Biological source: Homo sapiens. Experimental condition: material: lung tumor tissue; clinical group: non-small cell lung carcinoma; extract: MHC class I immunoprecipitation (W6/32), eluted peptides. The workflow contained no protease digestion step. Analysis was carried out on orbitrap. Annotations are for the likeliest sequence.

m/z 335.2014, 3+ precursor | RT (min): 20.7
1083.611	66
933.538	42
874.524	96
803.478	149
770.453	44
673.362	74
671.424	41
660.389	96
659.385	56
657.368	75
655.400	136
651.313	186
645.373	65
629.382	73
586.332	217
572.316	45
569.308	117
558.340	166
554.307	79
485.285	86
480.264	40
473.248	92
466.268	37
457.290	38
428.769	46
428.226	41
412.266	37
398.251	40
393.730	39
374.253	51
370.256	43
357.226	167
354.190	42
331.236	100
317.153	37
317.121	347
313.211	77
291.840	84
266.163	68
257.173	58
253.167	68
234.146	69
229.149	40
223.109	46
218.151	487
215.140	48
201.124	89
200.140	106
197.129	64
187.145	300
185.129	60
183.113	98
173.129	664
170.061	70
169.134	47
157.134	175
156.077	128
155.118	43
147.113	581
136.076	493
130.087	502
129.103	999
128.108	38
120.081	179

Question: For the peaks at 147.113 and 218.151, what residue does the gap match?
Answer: Gap: 71.038 | Match: alanine (A) | Residue mass: 71.037

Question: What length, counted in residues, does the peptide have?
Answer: 9 residues.

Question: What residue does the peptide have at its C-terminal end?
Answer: Lysine (K).

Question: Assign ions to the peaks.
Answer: 147.113 = y1 +K, 218.151 = y2 +A, 331.236 = y3 +I, 803.478 = y7, 201.124 = b2 +SL, 357.226 = b3 +R, 485.285 = b4 +Q, 572.316 = b5 +S, 673.362 = b6 +T, 393.730 = b7²⁺ +I, 129.103 = y1-H2O, 130.087 = y1-NH3, 200.140 = y2-H2O, 183.113 = b2-H2O, 554.307 = b5-H2O, 173.129 = a2, 457.290 = a4, 645.373 = a6, 398.251 = int LRQ, 473.248 = int RQST

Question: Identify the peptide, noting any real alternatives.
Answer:
1. SLRQSTIAK, 99%

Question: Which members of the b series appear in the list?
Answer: b2, b3, b4, b5, b6 and b7.

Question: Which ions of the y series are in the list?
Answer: y1, y2, y3 and y7.

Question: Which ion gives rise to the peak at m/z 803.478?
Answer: m/z 803.478 is due to y7, that is, the last 7 residues (RQSTIAK), charge 1+.